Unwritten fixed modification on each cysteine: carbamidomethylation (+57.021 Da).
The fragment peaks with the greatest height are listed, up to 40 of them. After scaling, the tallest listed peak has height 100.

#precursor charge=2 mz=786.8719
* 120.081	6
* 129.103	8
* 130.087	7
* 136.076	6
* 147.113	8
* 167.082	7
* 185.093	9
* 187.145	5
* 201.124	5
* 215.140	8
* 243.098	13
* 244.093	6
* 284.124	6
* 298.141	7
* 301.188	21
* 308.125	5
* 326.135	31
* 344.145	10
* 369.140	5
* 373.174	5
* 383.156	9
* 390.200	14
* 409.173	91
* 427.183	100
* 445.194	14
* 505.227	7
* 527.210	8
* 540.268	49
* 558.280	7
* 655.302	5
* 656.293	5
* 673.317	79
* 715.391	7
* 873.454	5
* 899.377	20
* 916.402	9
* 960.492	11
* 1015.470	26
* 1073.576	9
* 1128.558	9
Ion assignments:
b4-H2O 427.183
y6 673.317
b5-H2O 540.268
b3-H2O 326.135
y9 1015.470
y8-NH3 899.377
b4 445.194
y3 390.200
b2 243.098
b3 344.145
y8 916.402
y10 1128.558
y1 147.113
int. TL 215.140
y1-H2O 129.103
int. PADNE 527.210
y4 505.227
y1-NH3 130.087
b5 558.280
int. DPA 284.124
int. QD 244.093
y6-NH3 656.293
y3-NH3 373.174
y6-H2O 655.302
int. TL-CO 187.145
Best candidate: (fo)-VDTTLVQDPADNEK
Certainty: high
Molecular formula: C65H105N17O28
Calculated monoisotopic mass: 1571.7315 Da
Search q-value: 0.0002
Protein match: Uncharacterized protein (SMACR_01282, A0A8S8ZXI4)
Taxon: Sordaria macrospora
Observed mass: 1571.729 Da
Residues whose order the peaks leave open: V1-D2, Q7-D8, P9-A10, N12-E13

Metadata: Organism of origin: Sordaria macrospora. Experimental condition: material: mycelium, biotin affinity-enriched proteins; medium: Biomalt maize medium. Digestion: trypsin. Instrument = Q Exactive HF. Fragment peaks have been charge-reduced to 1+ wherever their charge could be determined.